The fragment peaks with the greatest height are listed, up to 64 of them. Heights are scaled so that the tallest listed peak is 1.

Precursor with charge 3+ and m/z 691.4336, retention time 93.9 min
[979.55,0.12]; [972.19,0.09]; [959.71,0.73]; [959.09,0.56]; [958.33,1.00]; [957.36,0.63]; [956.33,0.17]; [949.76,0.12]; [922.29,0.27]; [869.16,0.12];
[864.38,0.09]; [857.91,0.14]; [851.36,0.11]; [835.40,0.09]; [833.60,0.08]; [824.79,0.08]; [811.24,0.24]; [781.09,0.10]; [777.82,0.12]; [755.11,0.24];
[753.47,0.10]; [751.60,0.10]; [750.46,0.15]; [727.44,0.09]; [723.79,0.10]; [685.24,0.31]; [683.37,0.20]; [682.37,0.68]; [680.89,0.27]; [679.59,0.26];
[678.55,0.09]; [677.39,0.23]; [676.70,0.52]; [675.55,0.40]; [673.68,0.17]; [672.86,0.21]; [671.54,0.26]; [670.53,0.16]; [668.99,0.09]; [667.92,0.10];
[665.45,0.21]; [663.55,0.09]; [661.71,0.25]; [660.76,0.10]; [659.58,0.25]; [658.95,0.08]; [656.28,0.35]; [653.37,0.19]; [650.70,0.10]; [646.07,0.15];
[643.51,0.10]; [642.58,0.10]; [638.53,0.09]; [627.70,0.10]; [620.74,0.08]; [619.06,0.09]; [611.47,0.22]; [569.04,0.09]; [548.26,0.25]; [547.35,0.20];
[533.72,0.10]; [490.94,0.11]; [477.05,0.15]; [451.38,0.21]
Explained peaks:
y1	451.38
y4	750.46
y7	979.55
y10 2+	619.06
b7 2+	611.47
b10 2+	755.11
Match: [TMTpro]-VK[TMTpro]GSLGATGEIK[TMTpro] (99%)
Mods: a TMTpro tag on the N-terminus, a TMTpro tag on K2 and a TMTpro tag on K12
Formula: C74[13C]21H165N17[15N]6O26
Matched intensity: 8%
Backbone bonds with an ion: 6 of 11
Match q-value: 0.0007
Protein: Neuroblast differentiation-associated protein AHNAK (AHNAK, Q09666)
Species: Homo sapiens
Precursor neutral mass: 2071.279 Da

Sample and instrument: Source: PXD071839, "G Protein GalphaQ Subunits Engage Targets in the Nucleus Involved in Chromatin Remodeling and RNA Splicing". Taxonomy: Homo sapiens. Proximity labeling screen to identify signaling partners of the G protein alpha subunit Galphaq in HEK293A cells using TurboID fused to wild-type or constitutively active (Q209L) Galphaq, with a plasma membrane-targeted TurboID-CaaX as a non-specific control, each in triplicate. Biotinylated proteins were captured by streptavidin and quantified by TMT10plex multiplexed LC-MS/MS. Recorded for this sample: strain: HEK293A; material: cells; extract: streptavidin pulldown of biotinylated proteins; multiplexed conditions: Galphaq(Q209L)-TurboID, Galphaq(wild type)-TurboID, TurboID-CaaX control. Proteins were cut into peptides with trypsin. Acquisition details: instrument Orbitrap Fusion, fragmentation CID. MS2 resolution: low (0.5 m/z tolerance).